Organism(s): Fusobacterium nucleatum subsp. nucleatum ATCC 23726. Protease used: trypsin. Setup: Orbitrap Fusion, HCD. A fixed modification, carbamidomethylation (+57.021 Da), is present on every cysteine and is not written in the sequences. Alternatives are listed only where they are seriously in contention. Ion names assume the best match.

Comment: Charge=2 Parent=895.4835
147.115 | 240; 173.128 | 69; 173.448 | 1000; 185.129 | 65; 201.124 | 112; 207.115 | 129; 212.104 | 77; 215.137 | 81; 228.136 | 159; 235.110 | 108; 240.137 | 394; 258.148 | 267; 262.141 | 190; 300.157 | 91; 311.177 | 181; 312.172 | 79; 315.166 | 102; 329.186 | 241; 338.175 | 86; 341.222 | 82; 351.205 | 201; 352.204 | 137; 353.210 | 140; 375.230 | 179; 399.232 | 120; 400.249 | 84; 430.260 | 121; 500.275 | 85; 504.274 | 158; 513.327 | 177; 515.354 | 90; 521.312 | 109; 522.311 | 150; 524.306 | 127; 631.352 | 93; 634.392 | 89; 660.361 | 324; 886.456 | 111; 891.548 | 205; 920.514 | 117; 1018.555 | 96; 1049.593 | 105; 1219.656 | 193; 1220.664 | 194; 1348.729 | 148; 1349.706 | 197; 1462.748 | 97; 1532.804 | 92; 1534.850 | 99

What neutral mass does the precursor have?
Neutral mass = 2 × (m/z − 1.00728) = 1788.952 Da.

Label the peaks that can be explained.
240.137 b2-H2O | 660.361 y6 | 258.148 b2 | 329.186 b3 | 147.115 y1 | 1220.664 y11 M+1 | 1219.656 y11 | 262.141 y2 | 311.177 b3-H2O | 375.230 y3 | 504.274 y4 | 1348.729 y12 | 920.514 y8 | 1532.804 y14 | 300.157 internal LEG | 500.275 b9-H2O++

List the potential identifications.
EKALEGLEFLGVELDK (99%)